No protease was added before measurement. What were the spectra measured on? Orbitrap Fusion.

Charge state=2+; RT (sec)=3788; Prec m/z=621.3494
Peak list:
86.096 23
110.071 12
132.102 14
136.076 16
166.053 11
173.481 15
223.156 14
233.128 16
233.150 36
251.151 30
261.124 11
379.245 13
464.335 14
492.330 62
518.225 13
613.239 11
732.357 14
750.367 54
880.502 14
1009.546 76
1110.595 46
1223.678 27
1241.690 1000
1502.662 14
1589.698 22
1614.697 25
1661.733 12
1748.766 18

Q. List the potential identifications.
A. KLHIPYAGETL
Conf.: 99%

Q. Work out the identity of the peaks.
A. precursor 1241.690 | b9 1009.546 | b4 492.330 | y7 750.367 | b10 1110.595 | y2 233.150 | imm(L/I) 86.096 | imm(Y) 136.076 | y1 132.102 | a4 464.335 | y7-H2O 732.357 | b8 880.502 | b3 379.245 | internal-PYAGE 518.225 | imm(H) 110.071

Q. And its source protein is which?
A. BRISC and BRCA1-A complex member 2 (BABAM2, Q9NXR7), residues 57 to 67.